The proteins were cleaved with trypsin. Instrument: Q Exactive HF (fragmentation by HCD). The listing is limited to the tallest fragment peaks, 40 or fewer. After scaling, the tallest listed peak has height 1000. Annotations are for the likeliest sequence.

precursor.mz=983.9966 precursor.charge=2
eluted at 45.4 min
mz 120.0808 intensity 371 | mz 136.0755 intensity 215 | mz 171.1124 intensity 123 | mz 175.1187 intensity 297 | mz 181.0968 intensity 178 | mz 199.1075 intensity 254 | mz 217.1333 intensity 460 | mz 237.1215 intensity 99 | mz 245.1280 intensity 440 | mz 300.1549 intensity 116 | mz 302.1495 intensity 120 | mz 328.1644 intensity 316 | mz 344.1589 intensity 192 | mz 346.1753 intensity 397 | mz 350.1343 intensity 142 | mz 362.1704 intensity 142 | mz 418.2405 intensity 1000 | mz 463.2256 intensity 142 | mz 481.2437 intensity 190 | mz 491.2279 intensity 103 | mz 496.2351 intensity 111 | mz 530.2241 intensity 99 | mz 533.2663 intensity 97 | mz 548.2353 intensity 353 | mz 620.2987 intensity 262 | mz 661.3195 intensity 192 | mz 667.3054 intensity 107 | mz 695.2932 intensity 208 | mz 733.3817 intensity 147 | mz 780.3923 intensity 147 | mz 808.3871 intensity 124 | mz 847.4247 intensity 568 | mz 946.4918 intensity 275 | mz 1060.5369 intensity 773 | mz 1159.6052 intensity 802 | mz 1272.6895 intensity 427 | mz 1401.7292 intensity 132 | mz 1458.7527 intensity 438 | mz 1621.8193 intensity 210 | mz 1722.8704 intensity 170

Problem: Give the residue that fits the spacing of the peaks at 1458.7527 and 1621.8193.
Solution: The separation is 163.0666, consistent with tyrosine (Y) at residue mass 163.0633.

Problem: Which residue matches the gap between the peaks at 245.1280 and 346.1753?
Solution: With a residue mass of 101.0477, threonine (T) matches the gap of 101.0473.

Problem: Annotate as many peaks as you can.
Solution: y1 +R (175.1187), y4 +GSV (418.2405), y5 +D (533.2663), y6 +S (620.2987), y7 +L (733.3817), y8 +N (847.4247), y9 +V (946.4918), y10 +N (1060.5369), y11 +V (1159.6052), y12 +I (1272.6895), y13 +E (1401.7292), y14 +G (1458.7527), y15 +Y (1621.8193), y16 +T (1722.8704), b2 +FP (245.1280), b3 +T (346.1753), b7 (808.3871), b3-H2O (328.1644), b4-H2O (491.2279), a2 (217.1333), a7 (780.3923), PT-CO internal (171.1124), PT-H2O internal (181.0968), PT internal (199.1075), GEI internal (300.1549), PTY-H2O internal (344.1589), YGE internal (350.1343), PTY internal (362.1704), PTYGE internal (548.2353), PTYGEI internal (661.3195), imm(F) (120.0808), imm(Y) (136.0755)

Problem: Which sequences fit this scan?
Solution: FPTYGEIVNVNLSDGSVR
How sure: secure

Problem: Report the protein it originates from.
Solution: Vacuolar proton pump subunit B (PCOR1329_LOCUS48247, A0ABN9UG30, Prorocentrum cordatum), residues 59 to 76; number of other genes with the same peptide: 1.

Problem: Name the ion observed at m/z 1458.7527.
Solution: Peak at m/z 1458.7527, assigned y14: the last 14 residues (GEIVNVNLSDGSVR), charge 1+.

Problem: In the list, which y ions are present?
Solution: y1, y4, y5, y6, y7, y8, y9, y10, y11, y12, y13, y14, y15 and y16.

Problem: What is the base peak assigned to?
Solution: m/z 418.2405 is identified as y4, representing the last 4 residues (GSVR), charge 1+.